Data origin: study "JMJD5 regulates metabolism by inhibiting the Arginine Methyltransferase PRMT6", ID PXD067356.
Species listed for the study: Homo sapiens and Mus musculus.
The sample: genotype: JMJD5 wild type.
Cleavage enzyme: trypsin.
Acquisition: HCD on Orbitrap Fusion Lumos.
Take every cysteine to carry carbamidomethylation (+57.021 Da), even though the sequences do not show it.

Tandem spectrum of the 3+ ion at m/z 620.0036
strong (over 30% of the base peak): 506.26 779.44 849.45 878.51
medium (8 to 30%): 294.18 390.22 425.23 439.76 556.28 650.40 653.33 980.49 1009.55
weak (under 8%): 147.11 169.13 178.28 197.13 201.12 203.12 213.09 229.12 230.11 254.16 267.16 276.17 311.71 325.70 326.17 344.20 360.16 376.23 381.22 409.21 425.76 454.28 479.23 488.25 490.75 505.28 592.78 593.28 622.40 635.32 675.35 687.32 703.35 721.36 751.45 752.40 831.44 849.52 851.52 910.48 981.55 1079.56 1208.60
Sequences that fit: {"PRVTPVEVMPVFPDFK": "99%"}
PTMs: none | Chemical formula: C88H136N20O22S | Calculated mass: 1856.9859 Da | Matched intensity: 95% | Backbone bonds with an ion: 12 of 15 | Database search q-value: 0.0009 | Precursor neutral mass: 1856.989 Da | Order not shown by the fragments: P1-T4
Marked peaks:
m/z 147.11: y1
m/z 294.18: y2
m/z 409.21: y3
m/z 506.26: y4
m/z 653.33: y5
m/z 752.40: y6
m/z 849.45: y7
m/z 425.23: y7++
m/z 980.49: y8
m/z 490.75: y8++
m/z 1079.56: y9
m/z 1208.60: y10
m/z 454.28: b4
m/z 276.17: b5++
m/z 650.40: b6
m/z 325.70: b6++
m/z 779.44: b7
m/z 390.22: b7++
m/z 878.51: b8
m/z 439.76: b8++
m/z 1009.55: b9
m/z 505.28: b9++
m/z 488.25: y4-H2O
m/z 635.32: y5-H2O
m/z 831.44: y7-H2O
m/z 267.16: b5-H2O++
m/z 381.22: b7-H2O++
m/z 622.40: a6
m/z 751.45: a7
m/z 981.55: a9
m/z 169.13: internal-PV-CO
m/z 197.13: internal-PV
m/z 201.12: internal-VT
m/z 213.09: internal-PD
m/z 229.12: internal-VE
m/z 326.17: internal-PVE
m/z 344.20: internal-PVF
m/z 360.16: internal-FPD
m/z 556.28: internal-PVEVM
m/z 703.35: internal-PVFPDF